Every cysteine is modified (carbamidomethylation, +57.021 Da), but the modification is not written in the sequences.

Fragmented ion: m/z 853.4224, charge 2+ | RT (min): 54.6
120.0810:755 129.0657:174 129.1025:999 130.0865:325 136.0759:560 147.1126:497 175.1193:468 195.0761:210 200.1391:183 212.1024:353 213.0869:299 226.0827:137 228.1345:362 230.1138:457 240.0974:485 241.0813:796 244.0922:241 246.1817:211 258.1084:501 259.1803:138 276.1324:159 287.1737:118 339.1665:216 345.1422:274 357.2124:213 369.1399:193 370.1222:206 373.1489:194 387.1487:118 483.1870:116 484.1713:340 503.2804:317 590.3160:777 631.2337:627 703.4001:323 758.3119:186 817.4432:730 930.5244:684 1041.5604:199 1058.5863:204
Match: QEENFQLNLSEQVK 99%
Molecular formula: C73H116N20O27 | Error: -1.0 ppm | Explained intensity: 81% | Cleavages seen: 10 of 13 | Order not shown by the fragments: Q1-E2, N4-F5, E11-Q12
Ion assignments:
120.0810 755 imm F
129.0657 174 unassigned
129.1025 999 y1-H2O
130.0865 325 y1-NH3
136.0759 560 unassigned
147.1126 497 y1
175.1193 468 unassigned
195.0761 210 unassigned
200.1391 183 int. LN-CO
212.1024 353 unassigned
213.0869 299 unassigned
226.0827 137 int. EN-H2O
228.1345 362 int. LN
230.1138 457 a2
240.0974 485 b2-H2O
241.0813 796 b2-NH3
244.0922 241 int. EN
246.1817 211 y2
258.1084 501 b2
259.1803 138 unassigned
276.1324 159 int. FQ
287.1737 118 unassigned
339.1665 216 unassigned
345.1422 274 int. SEQ
357.2124 213 y3-NH3
369.1399 193 b3-H2O
370.1222 206 b3-NH3
373.1489 194 unassigned
387.1487 118 b3
483.1870 116 b4-H2O
484.1713 340 b4-NH3
503.2804 317 y4
590.3160 777 y5
631.2337 627 b5-NH3
703.4001 323 y6
758.3119 186 b6-H2O
817.4432 730 y7
930.5244 684 y8
1041.5604 199 y9-NH3
1058.5863 204 y9

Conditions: Biological source: Arabidopsis thaliana. Recorded for this sample: strain: Col-0; material: roots; treatment: naphthyl acetic acid; dose: 5 µM; time: 3 days after treatment (17 days growth); medium: 0.3x Murashige and Skoog, 1% sucrose, liquid; extract: anti-GFP co-immunoprecipitation of crosslinked microsomes. The digesting enzyme was trypsin. Acquired on Q Exactive.